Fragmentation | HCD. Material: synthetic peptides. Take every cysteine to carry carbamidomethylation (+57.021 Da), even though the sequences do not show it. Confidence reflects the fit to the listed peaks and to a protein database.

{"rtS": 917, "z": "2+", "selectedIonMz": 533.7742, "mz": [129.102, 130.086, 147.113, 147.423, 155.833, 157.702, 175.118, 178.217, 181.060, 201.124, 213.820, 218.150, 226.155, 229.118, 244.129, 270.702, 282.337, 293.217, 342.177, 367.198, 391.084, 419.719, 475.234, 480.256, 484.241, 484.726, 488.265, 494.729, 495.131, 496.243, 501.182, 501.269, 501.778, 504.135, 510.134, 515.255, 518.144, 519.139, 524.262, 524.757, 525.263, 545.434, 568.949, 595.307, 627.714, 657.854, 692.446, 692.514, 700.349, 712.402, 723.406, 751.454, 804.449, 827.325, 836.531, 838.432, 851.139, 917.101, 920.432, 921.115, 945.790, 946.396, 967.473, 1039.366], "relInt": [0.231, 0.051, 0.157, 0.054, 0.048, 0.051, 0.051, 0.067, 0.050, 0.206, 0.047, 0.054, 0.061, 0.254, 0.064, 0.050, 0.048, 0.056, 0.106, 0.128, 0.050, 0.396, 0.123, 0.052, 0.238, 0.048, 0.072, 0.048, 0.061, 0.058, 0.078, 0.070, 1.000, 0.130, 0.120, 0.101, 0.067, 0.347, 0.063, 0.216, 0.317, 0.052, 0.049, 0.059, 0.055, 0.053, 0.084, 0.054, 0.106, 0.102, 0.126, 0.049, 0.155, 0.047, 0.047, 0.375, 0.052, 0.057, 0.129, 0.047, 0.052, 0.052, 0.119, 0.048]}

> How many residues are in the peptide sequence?
Peptide length = 9 residues.

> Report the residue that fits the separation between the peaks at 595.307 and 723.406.
The gap comes to 128.099. The residue that fits is lysine (K), residue mass 128.095.

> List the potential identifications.
VEDKVEGYK, probability 99%

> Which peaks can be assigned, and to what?
y1	147.113
y3	367.198
y4	496.243
y5	595.307
y6	723.406
y7	838.432
y7 2+	419.719
y8	967.473
y8 2+	484.241
b2	229.118
b6	700.349
b8	920.432
y1-H2O	129.102
y1-NH3	130.086
y8-H2O 2+	475.234
a2	201.124
parent-NH3 2+	525.263

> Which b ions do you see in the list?
b2, b6 and b8.

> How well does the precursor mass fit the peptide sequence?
-0.4 ppm, based on a calculated m/z of 533.7744.

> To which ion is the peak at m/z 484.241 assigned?
At m/z 484.241 the ion is y8 2+, which denotes the last 8 residues (EDKVEGYK), charge 2+.

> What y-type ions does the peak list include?
y1, y3, y4, y5, y6, y7 and y8.